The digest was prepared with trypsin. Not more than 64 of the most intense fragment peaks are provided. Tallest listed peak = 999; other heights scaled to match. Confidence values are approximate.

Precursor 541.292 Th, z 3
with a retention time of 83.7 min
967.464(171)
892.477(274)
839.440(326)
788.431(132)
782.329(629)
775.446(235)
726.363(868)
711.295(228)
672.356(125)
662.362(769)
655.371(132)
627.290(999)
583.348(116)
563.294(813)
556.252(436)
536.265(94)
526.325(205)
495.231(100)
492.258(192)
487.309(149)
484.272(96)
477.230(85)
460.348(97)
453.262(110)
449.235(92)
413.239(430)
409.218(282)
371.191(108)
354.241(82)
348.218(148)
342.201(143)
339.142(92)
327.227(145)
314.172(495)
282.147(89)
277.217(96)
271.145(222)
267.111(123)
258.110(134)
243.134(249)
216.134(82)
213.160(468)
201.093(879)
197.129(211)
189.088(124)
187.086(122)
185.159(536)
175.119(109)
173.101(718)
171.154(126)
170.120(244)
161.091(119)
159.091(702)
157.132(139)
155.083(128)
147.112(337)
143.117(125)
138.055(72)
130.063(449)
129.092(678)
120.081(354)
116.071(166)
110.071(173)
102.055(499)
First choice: AEIVLEQIVAM(ox)FSR [99%]
PTMs: oxidation on M11
Elemental formula: C72H120N18O22S
Monoisotopic mass: 1620.8545 Da
Share of listed intensity explained: 41%
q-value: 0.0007
Precursor neutral mass: 1620.854 Da
Order not fixed by the main ion series: A1-I3, F12-S13
Explained peaks:
102.055: E immonium
120.081: F immonium
175.119: y1
314.172: b3
342.201: int EIV
371.191: int LEQ
409.218: y3
413.239: b4
492.258: y4-CH4SO
526.325: b5
556.252: y4
563.294: y5-CH4SO
627.290: y5
655.371: b6
662.362: y6-CH4SO
726.363: y6
775.446: y7-CH4SO
839.440: y7